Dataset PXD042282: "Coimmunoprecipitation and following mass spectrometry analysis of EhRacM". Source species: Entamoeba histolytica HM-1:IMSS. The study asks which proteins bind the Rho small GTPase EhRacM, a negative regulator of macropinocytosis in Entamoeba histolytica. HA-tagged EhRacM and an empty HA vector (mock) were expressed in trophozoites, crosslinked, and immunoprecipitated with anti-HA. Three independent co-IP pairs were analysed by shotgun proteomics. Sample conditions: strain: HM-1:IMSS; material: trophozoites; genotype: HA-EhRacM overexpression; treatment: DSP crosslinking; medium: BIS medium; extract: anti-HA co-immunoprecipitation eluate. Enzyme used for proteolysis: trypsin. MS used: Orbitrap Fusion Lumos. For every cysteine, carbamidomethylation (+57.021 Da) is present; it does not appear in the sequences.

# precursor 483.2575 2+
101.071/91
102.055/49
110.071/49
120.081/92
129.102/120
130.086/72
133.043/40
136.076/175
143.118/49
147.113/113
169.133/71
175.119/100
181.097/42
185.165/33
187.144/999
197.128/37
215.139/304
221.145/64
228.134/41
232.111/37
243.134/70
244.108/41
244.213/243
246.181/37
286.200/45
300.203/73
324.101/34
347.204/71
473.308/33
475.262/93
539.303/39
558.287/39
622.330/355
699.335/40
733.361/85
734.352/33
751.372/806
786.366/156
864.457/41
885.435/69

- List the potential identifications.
  TLEFQTAR
How sure: very strong

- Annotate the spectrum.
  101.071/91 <immonium Q>
102.055/49 <immonium E>
110.071/49 <?>
120.081/92 <immonium F>
129.102/120 <?>
130.086/72 <?>
133.043/40 <?>
136.076/175 <?>
143.118/49 <?>
147.113/113 <?>
169.133/71 <?>
175.119/100 <y1>
181.097/42 <?>
185.165/33 <?>
187.144/999 <a2>
197.128/37 <b2-H2O>
215.139/304 <b2>
221.145/64 <?>
228.134/41 <?>
232.111/37 <?>
243.134/70 <?>
244.108/41 <?>
244.213/243 <?>
246.181/37 <?>
286.200/45 <?>
300.203/73 <?>
324.101/34 <?>
347.204/71 <y3>
473.308/33 <?>
475.262/93 <y4>
539.303/39 <?>
558.287/39 <?>
622.330/355 <y5>
699.335/40 <?>
733.361/85 <y6-H2O>
734.352/33 <y6-NH3>
751.372/806 <y6>
786.366/156 <?>
864.457/41 <y7>
885.435/69 <?>
Another precursor seems to contribute: LEYCVSCGIHGR (3+, m/z 484.22): 243.134 -> b2; 539.303 -> y5; 699.335 -> y6; 786.366 -> y7; 885.435 -> y8